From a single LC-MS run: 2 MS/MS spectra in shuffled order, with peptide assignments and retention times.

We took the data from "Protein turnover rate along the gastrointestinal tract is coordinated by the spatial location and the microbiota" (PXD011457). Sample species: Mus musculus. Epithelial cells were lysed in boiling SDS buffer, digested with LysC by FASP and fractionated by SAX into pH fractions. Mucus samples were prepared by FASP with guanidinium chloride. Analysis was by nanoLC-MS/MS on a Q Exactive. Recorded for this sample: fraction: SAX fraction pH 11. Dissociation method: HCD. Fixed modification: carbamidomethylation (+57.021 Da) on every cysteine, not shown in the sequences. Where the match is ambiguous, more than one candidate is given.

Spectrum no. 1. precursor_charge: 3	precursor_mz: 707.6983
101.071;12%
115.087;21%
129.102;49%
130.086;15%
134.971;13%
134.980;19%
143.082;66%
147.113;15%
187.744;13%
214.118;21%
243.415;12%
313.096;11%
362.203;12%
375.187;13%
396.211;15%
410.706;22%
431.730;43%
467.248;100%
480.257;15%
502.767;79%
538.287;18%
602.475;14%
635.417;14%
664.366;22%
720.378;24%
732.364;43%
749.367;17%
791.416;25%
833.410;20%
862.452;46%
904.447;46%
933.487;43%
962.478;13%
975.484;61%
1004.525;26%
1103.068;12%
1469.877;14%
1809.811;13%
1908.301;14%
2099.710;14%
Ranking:
- LAQQHAAAAAAAAAATNQQGSAK [99%]
Fragment assignments: {"147.113": "y1", "362.203": "y4", "732.364": "y7", "833.410": "y8", "904.447": "y9", "975.484": "y10", "720.378": "b7", "791.416": "b8", "396.211": "b8(2+)", "862.452": "b9", "431.730": "b9(2+)", "933.487": "b10", "467.248": "b10(2+)", "1004.525": "b11", "502.767": "b11(2+)", "538.287": "b12(2+)", "129.102": "y1-H2O", "130.086": "y1-NH3", "115.087": "AA-CO internal", "143.082": "AA internal", "214.118": "AAA internal", "101.071": "Imm-Q"}
Eluted at 44.7 min

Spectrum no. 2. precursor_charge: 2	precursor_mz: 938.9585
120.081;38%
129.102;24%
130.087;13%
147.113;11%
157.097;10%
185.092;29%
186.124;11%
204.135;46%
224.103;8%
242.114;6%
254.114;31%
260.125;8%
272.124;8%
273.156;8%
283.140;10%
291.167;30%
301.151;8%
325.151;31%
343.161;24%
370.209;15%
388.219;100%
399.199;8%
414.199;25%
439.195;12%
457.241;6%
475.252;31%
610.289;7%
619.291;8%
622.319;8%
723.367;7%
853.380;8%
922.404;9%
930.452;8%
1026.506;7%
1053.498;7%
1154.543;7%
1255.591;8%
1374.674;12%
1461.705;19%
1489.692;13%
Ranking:
- (+42.01)-AERGYSFSLTTFSPSGK [99%]
Fragment assignments: {"147.113": "y1", "204.135": "y2", "291.167": "y3", "388.219": "y4", "475.252": "y5", "622.319": "y6", "723.367": "y7", "399.199": "b3", "853.380": "b7", "1053.498": "b9", "1154.543": "b10", "1255.591": "b11", "1489.692": "b13", "129.102": "y1-H2O", "130.087": "y1-NH3", "186.124": "y2-H2O", "273.156": "y3-H2O", "370.209": "y4-H2O", "457.241": "y5-H2O", "1461.705": "y14-NH3", "439.195": "b4-NH3", "922.404": "b8-H2O", "930.452": "parent-NH3(2+)", "157.097": "SP-CO internal", "185.092": "SP internal", "224.103": "PSG-H2O internal", "242.114": "PSG internal", "254.114": "SPS-H2O internal", "272.124": "SPS internal", "120.081": "Imm-F"}
Eluted at 97.0 min